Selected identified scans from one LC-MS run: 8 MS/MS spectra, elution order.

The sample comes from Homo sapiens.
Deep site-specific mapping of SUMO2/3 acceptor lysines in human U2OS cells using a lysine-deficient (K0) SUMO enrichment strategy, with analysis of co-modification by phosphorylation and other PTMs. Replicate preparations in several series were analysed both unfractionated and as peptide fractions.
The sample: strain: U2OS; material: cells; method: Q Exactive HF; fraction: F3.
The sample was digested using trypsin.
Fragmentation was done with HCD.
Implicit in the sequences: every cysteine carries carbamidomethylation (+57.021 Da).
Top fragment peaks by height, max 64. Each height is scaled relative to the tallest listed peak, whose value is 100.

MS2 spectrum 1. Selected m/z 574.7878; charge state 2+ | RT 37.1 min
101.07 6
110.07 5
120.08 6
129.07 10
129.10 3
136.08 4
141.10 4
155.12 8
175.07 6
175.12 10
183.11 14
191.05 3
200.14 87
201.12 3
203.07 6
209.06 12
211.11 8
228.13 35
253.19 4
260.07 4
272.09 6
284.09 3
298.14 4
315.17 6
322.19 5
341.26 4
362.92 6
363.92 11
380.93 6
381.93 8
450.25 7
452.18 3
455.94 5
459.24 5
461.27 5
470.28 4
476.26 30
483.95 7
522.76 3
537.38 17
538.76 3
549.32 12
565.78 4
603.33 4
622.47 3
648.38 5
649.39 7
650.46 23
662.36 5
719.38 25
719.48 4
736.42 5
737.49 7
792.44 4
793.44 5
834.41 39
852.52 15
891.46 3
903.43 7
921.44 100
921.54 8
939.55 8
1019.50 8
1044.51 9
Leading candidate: NLSN(deam)GSVPGFR (99%)
Peaks accounted for:
101.07 6 none
110.07 5 none
120.08 6 immonium F
129.07 10 none
129.10 3 none
136.08 4 none
141.10 4 none
155.12 8 none
175.07 6 internal SN(deam)-CO
175.12 10 y1
183.11 14 internal LS-H2O
191.05 3 none
200.14 87 a2
201.12 3 internal LS
203.07 6 internal SN(deam)
209.06 12 none
211.11 8 b2-NH3
228.13 35 b2
253.19 4 none
260.07 4 none
272.09 6 none
284.09 3 none
298.14 4 b3-NH3
315.17 6 b3
322.19 5 y2
341.26 4 none
362.92 6 none
363.92 11 none
380.93 6 none
381.93 8 none
450.25 7 none
452.18 3 none
455.94 5 none
459.24 5 y4-NH3
461.27 5 none
470.28 4 none
476.26 30 y4
483.95 7 none
522.76 3 none
537.38 17 none
538.76 3 none
549.32 12 none
565.78 4 p-H2O++
603.33 4 none
622.47 3 none
648.38 5 none
649.39 7 none
650.46 23 none
662.36 5 y6
719.38 25 y7
719.48 4 none
736.42 5 none
737.49 7 none
792.44 4 none
793.44 5 none
834.41 39 y8
852.52 15 none
891.46 3 none
903.43 7 y9-H2O
921.44 100 y9
921.54 8 none
939.55 8 none
1019.50 8 none
1044.51 9 none

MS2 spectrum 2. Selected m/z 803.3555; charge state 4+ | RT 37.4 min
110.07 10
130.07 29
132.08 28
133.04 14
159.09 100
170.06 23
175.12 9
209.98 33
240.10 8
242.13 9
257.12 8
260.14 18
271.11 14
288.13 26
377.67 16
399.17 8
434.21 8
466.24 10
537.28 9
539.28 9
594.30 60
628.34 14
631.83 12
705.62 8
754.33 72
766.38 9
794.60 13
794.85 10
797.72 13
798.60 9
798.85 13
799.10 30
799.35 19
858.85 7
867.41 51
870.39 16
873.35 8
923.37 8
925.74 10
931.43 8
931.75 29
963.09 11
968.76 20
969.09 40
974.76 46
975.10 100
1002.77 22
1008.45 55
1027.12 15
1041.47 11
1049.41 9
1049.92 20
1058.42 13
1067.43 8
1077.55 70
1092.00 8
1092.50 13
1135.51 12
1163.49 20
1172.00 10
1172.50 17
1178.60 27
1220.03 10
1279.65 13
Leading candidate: WTEGQSNHSTGYESDNHTTPILCGAQYR as its M+1 isotope (85%)
Peaks accounted for:
110.07 10 immonium H
130.07 29 none
132.08 28 none
133.04 14 immonium C(cam)
159.09 100 immonium W
170.06 23 none
175.12 9 y1
209.98 33 none
240.10 8 none
242.13 9 none
257.12 8 internal GAQ
260.14 18 a2
271.11 14 none
288.13 26 b2
377.67 16 y6++
399.17 8 b3-H2O
434.21 8 y7++
466.24 10 y3
537.28 9 y4
539.28 9 y9++
594.30 60 y5
628.34 14 none
631.83 12 none
705.62 8 none
754.33 72 y6
766.38 9 none
794.60 13 none
794.85 10 none
797.72 13 none
798.60 9 p-H2O++++
798.85 13 p-NH3++++
799.10 30 p-NH3++++ isotope
799.35 19 p-NH3++++ 2nd isotope
858.85 7 none
867.41 51 y7
870.39 16 none
873.35 8 none
923.37 8 b8-NH3
925.74 10 none
931.43 8 y16++
931.75 29 y25+++
963.09 11 none
968.76 20 none
969.09 40 none
974.76 46 y26+++
975.10 100 y26+++ isotope
1002.77 22 none
1008.45 55 y27+++
1027.12 15 none
1041.47 11 y18++
1049.41 9 none
1049.92 20 none
1058.42 13 b19-NH3++
1067.43 8 none
1077.55 70 y9
1092.00 8 y19++
1092.50 13 y19++ isotope
1135.51 12 y20++
1163.49 20 b21-NH3++
1172.00 10 b21++
1172.50 17 b21++ isotope
1178.60 27 y10
1220.03 10 b22-NH3++
1279.65 13 y11

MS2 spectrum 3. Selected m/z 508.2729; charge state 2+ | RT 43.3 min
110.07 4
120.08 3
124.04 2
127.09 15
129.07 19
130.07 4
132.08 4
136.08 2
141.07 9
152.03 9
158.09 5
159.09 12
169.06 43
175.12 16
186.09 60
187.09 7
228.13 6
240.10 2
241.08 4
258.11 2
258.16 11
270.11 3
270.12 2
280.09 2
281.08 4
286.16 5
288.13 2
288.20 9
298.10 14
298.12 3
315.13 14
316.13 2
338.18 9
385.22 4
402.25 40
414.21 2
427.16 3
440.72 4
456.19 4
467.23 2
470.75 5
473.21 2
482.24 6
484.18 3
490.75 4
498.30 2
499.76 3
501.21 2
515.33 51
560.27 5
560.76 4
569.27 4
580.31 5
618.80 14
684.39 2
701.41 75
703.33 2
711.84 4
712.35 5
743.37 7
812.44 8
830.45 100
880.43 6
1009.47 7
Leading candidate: GQEWINLR (99%)
Peaks accounted for:
110.07 4 none
120.08 3 none
124.04 2 none
127.09 15 none
129.07 19 none
130.07 4 none
132.08 4 none
136.08 2 none
141.07 9 none
152.03 9 none
158.09 5 a2
159.09 12 immonium W
169.06 43 b2-NH3
175.12 16 y1
186.09 60 b2
187.09 7 none
228.13 6 internal IN
240.10 2 internal QE-H2O
241.08 4 none
258.11 2 internal QE
258.16 11 none
270.11 3 none
270.12 2 none
280.09 2 none
281.08 4 none
286.16 5 none
288.13 2 internal EW-CO
288.20 9 y2
298.10 14 b3-NH3
298.12 3 internal EW-H2O
315.13 14 b3
316.13 2 internal EW
338.18 9 none
385.22 4 y3-NH3
402.25 40 y3
414.21 2 internal WIN
427.16 3 none
440.72 4 none
456.19 4 none
467.23 2 none
470.75 5 y7-H2O++
473.21 2 a4
482.24 6 none
484.18 3 b4-NH3
490.75 4 none
498.30 2 y4-NH3
499.76 3 p-NH3++
501.21 2 b4
515.33 51 y4
560.27 5 none
560.76 4 none
569.27 4 none
580.31 5 none
618.80 14 none
684.39 2 y5-NH3
701.41 75 y5
703.33 2 none
711.84 4 none
712.35 5 none
743.37 7 none
812.44 8 y6-H2O
830.45 100 y6
880.43 6 none
1009.47 7 none

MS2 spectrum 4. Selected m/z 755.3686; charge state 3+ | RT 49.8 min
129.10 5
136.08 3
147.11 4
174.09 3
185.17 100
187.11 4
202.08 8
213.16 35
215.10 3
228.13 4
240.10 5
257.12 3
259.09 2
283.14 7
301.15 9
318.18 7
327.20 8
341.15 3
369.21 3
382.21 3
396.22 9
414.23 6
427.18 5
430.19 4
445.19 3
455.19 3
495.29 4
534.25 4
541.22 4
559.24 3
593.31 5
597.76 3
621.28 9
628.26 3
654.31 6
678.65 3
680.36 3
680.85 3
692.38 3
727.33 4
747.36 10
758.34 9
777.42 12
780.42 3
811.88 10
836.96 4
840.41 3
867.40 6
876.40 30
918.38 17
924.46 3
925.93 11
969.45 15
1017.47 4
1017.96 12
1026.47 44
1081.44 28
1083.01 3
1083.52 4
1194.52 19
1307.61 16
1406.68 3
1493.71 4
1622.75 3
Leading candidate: VINSVEESVLLYCHSSEGNK (99%)
Peaks accounted for:
129.10 5 y1-H2O
136.08 3 immonium Y
147.11 4 y1
174.09 3 internal NS-CO
185.17 100 a2
187.11 4 internal SV
202.08 8 internal NS
213.16 35 b2
215.10 3 none
228.13 4 internal IN
240.10 5 none
257.12 3 none
259.09 2 internal EE
283.14 7 none
301.15 9 y3-NH3
318.18 7 y3
327.20 8 b3
341.15 3 none
369.21 3 none
382.21 3 none
396.22 9 b4-H2O
414.23 6 b4
427.18 5 none
430.19 4 y4-NH3
445.19 3 internal SVEE
455.19 3 none
495.29 4 b5-H2O
534.25 4 y5
541.22 4 y9++
559.24 3 none
593.31 5 none
597.76 3 y10++
621.28 9 y6
628.26 3 none
654.31 6 y11++
678.65 3 none
680.36 3 none
680.85 3 none
692.38 3 none
727.33 4 none
747.36 10 y13++
758.34 9 y7
777.42 12 none
780.42 3 none
811.88 10 y14++
836.96 4 none
840.41 3 b8-H2O
867.40 6 y15-H2O++
876.40 30 y15++
918.38 17 y8
924.46 3 none
925.93 11 y16++
969.45 15 y17++
1017.47 4 y18-H2O++
1017.96 12 y18-NH3++
1026.47 44 y18++
1081.44 28 y9
1083.01 3 y19++
1083.52 4 y19++ isotope
1194.52 19 y10
1307.61 16 y11
1406.68 3 y12
1493.71 4 y13
1622.75 3 y14

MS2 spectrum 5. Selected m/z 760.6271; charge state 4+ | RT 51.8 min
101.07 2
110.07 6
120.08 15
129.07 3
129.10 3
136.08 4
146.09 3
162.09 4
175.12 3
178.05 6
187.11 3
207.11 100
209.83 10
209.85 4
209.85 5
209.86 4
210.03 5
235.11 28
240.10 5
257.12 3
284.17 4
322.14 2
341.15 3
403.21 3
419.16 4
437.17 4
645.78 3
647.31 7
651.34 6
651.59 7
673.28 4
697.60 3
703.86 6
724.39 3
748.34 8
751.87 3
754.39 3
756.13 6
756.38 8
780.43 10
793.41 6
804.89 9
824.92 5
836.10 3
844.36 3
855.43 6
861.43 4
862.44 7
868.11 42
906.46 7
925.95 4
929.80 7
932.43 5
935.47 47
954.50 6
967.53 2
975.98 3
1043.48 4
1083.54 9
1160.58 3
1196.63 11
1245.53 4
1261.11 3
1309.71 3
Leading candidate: SFSDPQSSTDRVGDIHILEVTNNLEHK as its M+1 isotope (90%)
Peaks accounted for:
101.07 2 immonium Q
110.07 6 immonium H
120.08 15 immonium F
129.07 3 none
129.10 3 y1-H2O
136.08 4 none
146.09 3 none
162.09 4 none
175.12 3 none
178.05 6 none
187.11 3 none
207.11 100 y3++
209.83 10 none
209.85 4 none
209.85 5 none
209.86 4 none
210.03 5 none
235.11 28 b2
240.10 5 none
257.12 3 none
284.17 4 y2
322.14 2 b3
341.15 3 internal DPQ
403.21 3 none
419.16 4 b4-H2O
437.17 4 b4
645.78 3 b12-NH3++
647.31 7 none
651.34 6 none
651.59 7 none
673.28 4 none
697.60 3 none
703.86 6 none
724.39 3 none
748.34 8 none
751.87 3 none
754.39 3 y6
756.13 6 p-NH3++++
756.38 8 p-NH3++++ isotope
780.43 10 y13++
793.41 6 none
804.89 9 none
824.92 5 none
836.10 3 none
844.36 3 none
855.43 6 y7
861.43 4 none
862.44 7 none
868.11 42 y23+++
906.46 7 y24+++
925.95 4 none
929.80 7 none
932.43 5 none
935.47 47 y25+++
954.50 6 y8
967.53 2 none
975.98 3 none
1043.48 4 none
1083.54 9 y9
1160.58 3 none
1196.63 11 y10
1245.53 4 none
1261.11 3 none
1309.71 3 y11

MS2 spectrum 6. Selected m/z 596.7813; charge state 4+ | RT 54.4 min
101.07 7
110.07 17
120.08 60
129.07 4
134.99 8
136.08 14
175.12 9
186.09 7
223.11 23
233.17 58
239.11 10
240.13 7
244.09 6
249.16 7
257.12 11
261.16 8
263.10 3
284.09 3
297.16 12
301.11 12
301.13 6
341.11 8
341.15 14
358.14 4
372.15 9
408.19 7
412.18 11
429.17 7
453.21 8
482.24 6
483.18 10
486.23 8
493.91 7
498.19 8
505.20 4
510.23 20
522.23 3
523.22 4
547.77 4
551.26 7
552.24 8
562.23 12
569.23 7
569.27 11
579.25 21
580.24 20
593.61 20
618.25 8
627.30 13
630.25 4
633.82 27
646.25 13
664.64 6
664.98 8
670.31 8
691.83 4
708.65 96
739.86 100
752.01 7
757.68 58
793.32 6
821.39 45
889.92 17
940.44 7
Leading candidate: LFDETHYPDAFMREELSQR (99%)
Peaks accounted for:
101.07 7 immonium Q
110.07 17 immonium H
120.08 60 immonium F
129.07 4 none
134.99 8 none
136.08 14 immonium Y
175.12 9 y1
186.09 7 none
223.11 23 none
233.17 58 a2
239.11 10 internal TH
240.13 7 none
244.09 6 none
249.16 7 none
257.12 11 none
261.16 8 b2
263.10 3 internal FD
284.09 3 none
297.16 12 none
301.11 12 none
301.13 6 internal HY
341.11 8 none
341.15 14 none
358.14 4 none
372.15 9 none
408.19 7 none
412.18 11 none
429.17 7 none
453.21 8 none
482.24 6 none
483.18 10 internal DETH
486.23 8 none
493.91 7 none
498.19 8 none
505.20 4 none
510.23 20 none
522.23 3 none
523.22 4 none
547.77 4 none
551.26 7 none
552.24 8 none
562.23 12 none
569.23 7 none
569.27 11 none
579.25 21 none
580.24 20 none
593.61 20 y14+++
618.25 8 none
627.30 13 y15+++
630.25 4 none
633.82 27 y10++
646.25 13 none
664.64 6 none
664.98 8 none
670.31 8 y16+++
691.83 4 none
708.65 96 y17+++
739.86 100 y12++
752.01 7 none
757.68 58 y18+++
793.32 6 none
821.39 45 y13++
889.92 17 y14++
940.44 7 y15++

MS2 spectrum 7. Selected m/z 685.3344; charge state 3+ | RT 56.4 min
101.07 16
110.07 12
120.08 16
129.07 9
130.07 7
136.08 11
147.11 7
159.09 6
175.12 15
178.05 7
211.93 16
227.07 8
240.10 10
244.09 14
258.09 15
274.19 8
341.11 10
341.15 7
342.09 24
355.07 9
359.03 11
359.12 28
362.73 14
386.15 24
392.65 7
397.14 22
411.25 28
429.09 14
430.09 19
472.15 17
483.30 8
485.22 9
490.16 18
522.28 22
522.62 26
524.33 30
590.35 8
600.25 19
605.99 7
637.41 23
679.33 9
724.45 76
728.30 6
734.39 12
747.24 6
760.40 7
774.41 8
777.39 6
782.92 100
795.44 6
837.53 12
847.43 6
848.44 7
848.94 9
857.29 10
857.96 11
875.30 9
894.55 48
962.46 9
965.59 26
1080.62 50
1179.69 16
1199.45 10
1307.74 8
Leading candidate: QDDMPCQVDAGLSIIHVR (99%)
Peaks accounted for:
101.07 16 a1
110.07 12 immonium H
120.08 16 none
129.07 9 internal AG
130.07 7 none
136.08 11 none
147.11 7 none
159.09 6 none
175.12 15 y1
178.05 7 none
211.93 16 none
227.07 8 b2-NH3
240.10 10 none
244.09 14 b2
258.09 15 internal PC
274.19 8 y2
341.11 10 b3-H2O
341.15 7 none
342.09 24 b3-NH3
355.07 9 none
359.03 11 none
359.12 28 b3
362.73 14 y6++
386.15 24 internal PCQ
392.65 7 none
397.14 22 none
411.25 28 y3
429.09 14 none
430.09 19 none
472.15 17 b4-H2O
483.30 8 y9++
485.22 9 internal PCQV
490.16 18 b4
522.28 22 none
522.62 26 none
524.33 30 y4
590.35 8 y11++
600.25 19 internal PCQVD
605.99 7 none
637.41 23 y5
679.33 9 p-H2O+++
724.45 76 y6
728.30 6 none
734.39 12 y13++
747.24 6 b6
760.40 7 none
774.41 8 y14-NH3++
777.39 6 none
782.92 100 y14++
795.44 6 none
837.53 12 y7
847.43 6 none
848.44 7 y15++
848.94 9 y15++ isotope
857.29 10 b7-H2O
857.96 11 none
875.30 9 b7
894.55 48 y8
962.46 9 none
965.59 26 y9
1080.62 50 y10
1179.69 16 y11
1199.45 10 b11-H2O
1307.74 8 y12

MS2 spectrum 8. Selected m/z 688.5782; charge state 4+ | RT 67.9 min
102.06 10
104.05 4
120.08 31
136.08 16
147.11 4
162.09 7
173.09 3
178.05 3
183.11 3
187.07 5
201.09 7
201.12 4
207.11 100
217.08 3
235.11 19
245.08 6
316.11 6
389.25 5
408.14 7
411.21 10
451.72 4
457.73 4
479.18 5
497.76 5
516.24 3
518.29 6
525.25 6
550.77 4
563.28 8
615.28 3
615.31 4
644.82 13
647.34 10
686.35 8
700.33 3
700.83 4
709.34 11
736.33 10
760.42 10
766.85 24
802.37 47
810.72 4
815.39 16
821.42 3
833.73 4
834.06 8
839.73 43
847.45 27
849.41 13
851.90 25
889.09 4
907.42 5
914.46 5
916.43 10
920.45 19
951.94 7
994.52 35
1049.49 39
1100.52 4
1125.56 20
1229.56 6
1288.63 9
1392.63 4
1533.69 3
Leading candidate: SFSERELAEVADEYMFSLEENKK (99%)
Peaks accounted for:
102.06 10 immonium E
104.05 4 immonium M
120.08 31 immonium F
136.08 16 immonium Y
147.11 4 y1
162.09 7 none
173.09 3 internal AE-CO
178.05 3 none
183.11 3 internal SL-H2O
187.07 5 internal AD
201.09 7 internal AE
201.12 4 internal SL
207.11 100 a2
217.08 3 internal SE
235.11 19 b2
245.08 6 internal DE
316.11 6 internal ADE
389.25 5 y3
408.14 7 internal DEY
411.21 10 none
451.72 4 b8-H2O++
457.73 4 none
479.18 5 internal ADEY
497.76 5 y8++
516.24 3 b9-H2O++
518.29 6 y4
525.25 6 b9++
550.77 4 none
563.28 8 y9++
615.28 3 none
615.31 4 none
644.82 13 y10++
647.34 10 y5
686.35 8 none
700.33 3 y11-H2O++
700.83 4 y11-H2O++ isotope
709.34 11 y11++
736.33 10 b6
760.42 10 y6
766.85 24 y12++
802.37 47 y13++
810.72 4 y20+++
815.39 16 none
821.42 3 a7
833.73 4 none
834.06 8 none
839.73 43 y21+++
847.45 27 y7
849.41 13 b7
851.90 25 y14++
889.09 4 none
907.42 5 y15-H2O++
914.46 5 none
916.43 10 y15++
920.45 19 b8
951.94 7 y16++
994.52 35 y8
1049.49 39 b9
1100.52 4 none
1125.56 20 y9
1229.56 6 none
1288.63 9 y10
1392.63 4 none
1533.69 3 none